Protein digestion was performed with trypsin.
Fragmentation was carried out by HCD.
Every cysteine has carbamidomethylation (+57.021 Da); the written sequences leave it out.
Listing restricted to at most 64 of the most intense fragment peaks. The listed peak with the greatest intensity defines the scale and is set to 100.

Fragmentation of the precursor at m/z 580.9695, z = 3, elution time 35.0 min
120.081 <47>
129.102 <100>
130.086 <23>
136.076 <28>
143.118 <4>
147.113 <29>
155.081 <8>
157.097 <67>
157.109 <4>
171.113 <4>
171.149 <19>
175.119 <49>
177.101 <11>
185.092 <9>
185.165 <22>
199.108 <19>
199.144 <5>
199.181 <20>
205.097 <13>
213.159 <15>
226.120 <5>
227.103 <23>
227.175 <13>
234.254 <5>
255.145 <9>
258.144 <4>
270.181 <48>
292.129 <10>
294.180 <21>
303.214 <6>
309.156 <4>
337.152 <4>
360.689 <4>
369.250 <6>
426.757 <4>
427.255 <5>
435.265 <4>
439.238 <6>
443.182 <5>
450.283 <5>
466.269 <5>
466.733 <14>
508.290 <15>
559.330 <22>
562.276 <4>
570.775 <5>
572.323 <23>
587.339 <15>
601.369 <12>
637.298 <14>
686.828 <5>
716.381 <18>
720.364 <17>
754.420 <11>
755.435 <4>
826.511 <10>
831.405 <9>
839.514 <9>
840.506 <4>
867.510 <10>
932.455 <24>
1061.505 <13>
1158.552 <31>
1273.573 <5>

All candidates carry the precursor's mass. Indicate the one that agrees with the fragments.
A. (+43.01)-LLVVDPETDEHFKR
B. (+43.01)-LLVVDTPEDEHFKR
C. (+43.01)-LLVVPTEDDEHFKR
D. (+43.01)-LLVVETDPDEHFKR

It is A, (+43.01)-LLVVDPETDEHFKR.

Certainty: 0.99
Explained peaks:
175.119 y(1)
303.214 y(2)
450.283 y(3)
587.339 y(4)
716.381 y(5)
831.405 y(6)
932.455 y(7)
466.733 y(7)^2
1061.505 y(8)
1158.552 y(9)
1273.573 y(10)
637.298 y(10)^2
686.828 y(11)^2
157.097 b(1)
270.181 b(2)
369.250 b(3)
157.109 y(1)-H2O
570.775 y(9)-H2O^2
129.102 a(1)
171.149 int(VV-CO)
185.165 int(LV-CO)
199.108 int(PE-CO)
199.144 int(VV)
213.159 int(LV)
227.103 int(PE)
427.255 int(LVVD)
120.081 imm. F